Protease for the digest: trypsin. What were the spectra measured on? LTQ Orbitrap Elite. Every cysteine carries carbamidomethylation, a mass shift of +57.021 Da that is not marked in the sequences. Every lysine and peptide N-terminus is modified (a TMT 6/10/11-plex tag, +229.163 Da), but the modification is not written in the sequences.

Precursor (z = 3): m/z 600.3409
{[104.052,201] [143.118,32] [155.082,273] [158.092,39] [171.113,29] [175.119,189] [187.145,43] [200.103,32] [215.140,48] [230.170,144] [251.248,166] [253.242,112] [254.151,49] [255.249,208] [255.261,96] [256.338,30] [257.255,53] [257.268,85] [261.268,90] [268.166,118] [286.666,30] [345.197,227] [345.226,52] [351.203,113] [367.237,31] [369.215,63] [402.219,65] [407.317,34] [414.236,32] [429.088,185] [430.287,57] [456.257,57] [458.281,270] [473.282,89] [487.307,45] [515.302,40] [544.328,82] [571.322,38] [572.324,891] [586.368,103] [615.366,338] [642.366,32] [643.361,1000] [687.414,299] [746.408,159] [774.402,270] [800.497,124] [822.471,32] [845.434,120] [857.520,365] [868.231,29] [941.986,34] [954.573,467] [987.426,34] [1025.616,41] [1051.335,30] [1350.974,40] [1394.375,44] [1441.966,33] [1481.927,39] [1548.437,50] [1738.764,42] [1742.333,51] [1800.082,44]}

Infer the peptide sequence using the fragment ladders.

With m/z 600.3409 and charge 3+, the precursor has a neutral mass of 1798.001 Da.

The y series goes from the C-terminus, and its starting value is water plus a proton (19.018):
y1 175.119: +156.101 = R
y3 345.226: +170.107 = a gap, perhaps A + V, or G + L/I
y4 473.282: +128.056 = Q
y5 586.368: +113.086 = L/I
y6 687.414: +101.046 = T
y7 800.497: +113.083 = L/I
y8 857.520: +57.023 = G
y9 954.573: +97.053 = P
y10 1025.616: +71.043 = A
End of the y ladder to MH+: 773.39 = residues left unassigned

For the b series, read from the N-terminus and start from a proton (1.007):
b1 345.197: +344.190 = D with the terminal +229.16
b2 458.281: +113.084 = L/I
b3 572.324: +114.043 = N
b4 643.361: +71.037 = A
b5 774.402: +131.041 = M
b6 845.434: +71.032 = A

Result: DLNAMAPGLTLQ[170.107]R, incomplete where a mass is shown. Read L as L or I.

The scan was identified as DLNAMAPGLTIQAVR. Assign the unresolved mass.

The gap of 170.107 is AV, calculated 170.106.
The whole peptide comes to 1797.997 Da, against 1798.001 measured.

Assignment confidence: 0.99
Peaks accounted for: 643.361 b4+, 572.324 b3+, 954.573 y9+, 857.520 y8+, 615.366 a4+, 687.414 y6+, 155.082 internal PG, 774.402 b5+, 458.281 b2+, 345.197 b1+, 104.052 immonium M, 175.119 y1+, 746.408 a5+, 230.170 intact tag, 800.497 y7+, 845.434 b6+, 268.166 internal PGL, 586.368 y5+, 473.282 y4+, 544.328 a3+, 369.215 internal PGLT, 430.287 a2+, 456.257 y4-NH3+, 345.226 y3+, 215.140 internal LT, 187.145 internal LT-CO, 1025.616 y10+, 158.092 y1-NH3+, 200.103 internal QA, 414.236 internal TIQA, 143.118 internal GL-CO, 171.113 internal GL